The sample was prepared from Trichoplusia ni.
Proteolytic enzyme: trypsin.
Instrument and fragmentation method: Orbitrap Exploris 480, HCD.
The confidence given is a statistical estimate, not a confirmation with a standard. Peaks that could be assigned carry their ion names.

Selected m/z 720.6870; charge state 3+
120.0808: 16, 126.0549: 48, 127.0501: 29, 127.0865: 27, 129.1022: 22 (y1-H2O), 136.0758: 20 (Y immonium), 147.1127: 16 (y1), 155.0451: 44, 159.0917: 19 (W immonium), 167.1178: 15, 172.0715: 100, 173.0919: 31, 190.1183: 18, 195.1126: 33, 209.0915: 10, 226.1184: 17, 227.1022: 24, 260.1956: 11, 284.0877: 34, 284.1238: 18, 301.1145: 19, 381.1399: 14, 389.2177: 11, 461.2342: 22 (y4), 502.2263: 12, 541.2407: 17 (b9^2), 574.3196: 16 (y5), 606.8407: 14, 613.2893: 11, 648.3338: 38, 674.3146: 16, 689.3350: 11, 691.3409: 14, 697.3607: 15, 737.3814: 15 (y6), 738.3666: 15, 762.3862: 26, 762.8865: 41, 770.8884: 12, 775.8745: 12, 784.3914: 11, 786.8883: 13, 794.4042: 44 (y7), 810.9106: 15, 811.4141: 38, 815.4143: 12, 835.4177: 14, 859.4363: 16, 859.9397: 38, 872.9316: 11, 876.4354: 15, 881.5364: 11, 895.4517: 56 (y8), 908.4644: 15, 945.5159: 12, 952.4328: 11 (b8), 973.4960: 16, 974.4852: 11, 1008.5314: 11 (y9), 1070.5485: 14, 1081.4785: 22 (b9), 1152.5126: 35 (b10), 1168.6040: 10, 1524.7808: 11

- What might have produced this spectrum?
  VPAHWMTEEAITGYLAQDK
Confidence in the match: confident, 99%